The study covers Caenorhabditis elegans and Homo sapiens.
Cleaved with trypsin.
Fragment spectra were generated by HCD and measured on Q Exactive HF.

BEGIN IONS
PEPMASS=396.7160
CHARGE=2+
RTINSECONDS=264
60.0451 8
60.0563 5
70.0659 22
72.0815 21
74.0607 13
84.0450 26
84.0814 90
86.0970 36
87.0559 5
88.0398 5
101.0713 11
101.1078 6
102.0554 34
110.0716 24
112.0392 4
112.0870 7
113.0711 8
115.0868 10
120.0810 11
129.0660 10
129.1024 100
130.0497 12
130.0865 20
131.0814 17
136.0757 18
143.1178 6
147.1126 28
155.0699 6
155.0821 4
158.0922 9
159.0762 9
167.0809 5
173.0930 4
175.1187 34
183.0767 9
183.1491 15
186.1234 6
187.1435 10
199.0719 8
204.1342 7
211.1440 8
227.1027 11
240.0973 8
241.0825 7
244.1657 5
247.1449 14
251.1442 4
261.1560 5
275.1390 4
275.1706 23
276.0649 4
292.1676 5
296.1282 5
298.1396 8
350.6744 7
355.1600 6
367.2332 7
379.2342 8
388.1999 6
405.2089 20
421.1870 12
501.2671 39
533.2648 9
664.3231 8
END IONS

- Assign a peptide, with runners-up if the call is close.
  KYPEAGK (prob. 99%)

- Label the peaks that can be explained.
  129.10,y1-H2O
84.08,immonium K-NH3
501.27,y5
102.06,immonium E
147.11,y1
84.05,immonium E-H2O
275.17,y3
70.07,immonium P
130.09,y1-NH3
136.08,immonium Y
298.14,int. PEA
664.32,y6
204.13,y2
101.11,a1
388.20,precursor-NH3 2+
355.16,int. PEAG
186.12,y2-H2O
292.17,b2
275.14,b2-NH3

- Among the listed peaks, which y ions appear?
  y1, y2, y3, y5 and y6.

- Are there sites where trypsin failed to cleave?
  1, after K1.